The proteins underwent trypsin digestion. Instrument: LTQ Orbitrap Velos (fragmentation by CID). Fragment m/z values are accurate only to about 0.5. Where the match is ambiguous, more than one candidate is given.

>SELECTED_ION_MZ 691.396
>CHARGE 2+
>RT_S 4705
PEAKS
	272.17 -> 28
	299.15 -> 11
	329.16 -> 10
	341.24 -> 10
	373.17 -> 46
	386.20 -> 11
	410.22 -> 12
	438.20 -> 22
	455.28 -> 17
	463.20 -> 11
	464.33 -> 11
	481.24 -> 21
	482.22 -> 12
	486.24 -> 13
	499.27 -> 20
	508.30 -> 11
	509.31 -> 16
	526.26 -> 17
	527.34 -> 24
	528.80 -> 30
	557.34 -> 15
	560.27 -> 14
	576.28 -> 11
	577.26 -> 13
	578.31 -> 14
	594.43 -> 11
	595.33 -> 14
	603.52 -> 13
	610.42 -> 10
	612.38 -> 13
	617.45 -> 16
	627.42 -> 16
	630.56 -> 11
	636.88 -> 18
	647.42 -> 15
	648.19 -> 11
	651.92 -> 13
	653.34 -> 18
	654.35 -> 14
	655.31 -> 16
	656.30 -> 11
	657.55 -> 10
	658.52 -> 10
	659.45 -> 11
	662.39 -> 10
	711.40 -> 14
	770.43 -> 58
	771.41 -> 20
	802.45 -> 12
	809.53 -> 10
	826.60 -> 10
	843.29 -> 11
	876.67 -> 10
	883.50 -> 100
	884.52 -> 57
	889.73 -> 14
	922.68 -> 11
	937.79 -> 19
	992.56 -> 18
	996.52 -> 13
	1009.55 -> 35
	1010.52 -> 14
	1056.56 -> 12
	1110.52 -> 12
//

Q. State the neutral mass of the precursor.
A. Neutral mass: 1380.777 Da; formula: (m/z − 1.00728) × 2.

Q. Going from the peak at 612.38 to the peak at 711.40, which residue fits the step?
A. Here the gap is 99.02, a match for valine (V) with its residue mass of 99.07.

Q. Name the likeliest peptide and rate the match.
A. PSNSILVNALTPR
Probability: 0.99

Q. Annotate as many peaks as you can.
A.
m/z 272.17: y2
m/z 299.15: b3
m/z 373.17: y3
m/z 386.20: b4
m/z 481.24: b5-18
m/z 486.24: y4
m/z 499.27: b5
m/z 557.34: y5
m/z 595.33: b6-17
m/z 612.38: b6
m/z 653.34: y6-18
m/z 711.40: b7
m/z 770.43: y7
m/z 771.41: y7 iso1
m/z 883.50: y8
m/z 884.52: y8 iso1
m/z 992.56: b10-17
m/z 996.52: y9
m/z 1009.55: b10
m/z 1010.52: b10 iso1
m/z 1110.52: b11

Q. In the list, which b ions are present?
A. b3, b4, b5, b6, b7, b10 and b11.